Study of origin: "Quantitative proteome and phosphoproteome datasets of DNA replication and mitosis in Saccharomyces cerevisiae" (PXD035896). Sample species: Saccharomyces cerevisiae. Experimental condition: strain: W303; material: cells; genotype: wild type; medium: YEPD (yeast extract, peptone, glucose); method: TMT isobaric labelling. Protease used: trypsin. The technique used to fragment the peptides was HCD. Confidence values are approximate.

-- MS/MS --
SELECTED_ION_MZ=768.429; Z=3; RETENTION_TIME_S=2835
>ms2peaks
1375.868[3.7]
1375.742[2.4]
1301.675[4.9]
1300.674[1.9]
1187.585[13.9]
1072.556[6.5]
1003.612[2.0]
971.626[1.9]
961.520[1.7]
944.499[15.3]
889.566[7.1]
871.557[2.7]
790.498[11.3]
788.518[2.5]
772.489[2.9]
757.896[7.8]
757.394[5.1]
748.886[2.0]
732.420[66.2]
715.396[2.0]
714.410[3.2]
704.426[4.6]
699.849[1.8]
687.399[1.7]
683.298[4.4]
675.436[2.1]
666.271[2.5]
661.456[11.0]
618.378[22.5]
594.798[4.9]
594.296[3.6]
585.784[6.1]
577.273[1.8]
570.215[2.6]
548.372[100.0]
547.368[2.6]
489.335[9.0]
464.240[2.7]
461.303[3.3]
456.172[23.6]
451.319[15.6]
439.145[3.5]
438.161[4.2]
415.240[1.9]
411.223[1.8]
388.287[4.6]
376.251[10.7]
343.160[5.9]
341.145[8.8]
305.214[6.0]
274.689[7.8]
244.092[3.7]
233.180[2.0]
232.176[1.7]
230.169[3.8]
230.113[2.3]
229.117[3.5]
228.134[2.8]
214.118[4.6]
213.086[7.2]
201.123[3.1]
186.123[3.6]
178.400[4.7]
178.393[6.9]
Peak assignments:
| m/z | ion |
|---|---|
| 451.319 | y1 |
| 548.372 | y2 |
| 274.689 | y2++ |
| 661.456 | y3 |
| 790.498 | y4 |
| 889.566 | y5 |
| 1003.612 | y6 |
| 376.251 | b1 |
| 489.335 | b2 |
| 618.378 | b3 |
| 732.420 | b4 |
| 944.499 | b6 |
| 1072.556 | b7 |
| 1187.585 | b8 |
| 1300.674 | b9 |
| 772.489 | y4-H2O |
| 871.557 | y5-H2O |
| 714.410 | b4-H2O |
| 715.396 | b4-NH3 |
| 704.426 | a4 |
| 186.123 | int NV-CO |
| 201.123 | int DL-CO |
| 213.086 | int PD |
| 214.118 | int NV |
| 228.134 | int LN |
| 229.117 | int DL |
| 244.092 | int EN |
| 341.145 | int ENP |
| 343.160 | int DLN |
| 456.172 | int ENPD |
| 683.298 | int PDQDLN |
| 305.214 | cleaved tag |
Interpretation: (+304.21)-ALENPDQDLNVELPK(+304.21)
Certainty: secure, 99%
Runners-up: none found
Mods: a TMTpro tag on the N-terminus and a TMTpro tag on K15; Elemental formula: C89[13C]14H169N21[15N]4O33; Monoisotopic mass: 2302.2666 Da; Explained intensity: 79%; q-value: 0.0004; Organism: Saccharomyces cerevisiae; Measured neutral mass: 2302.265 Da; Residues the ladder does not order: P5-D6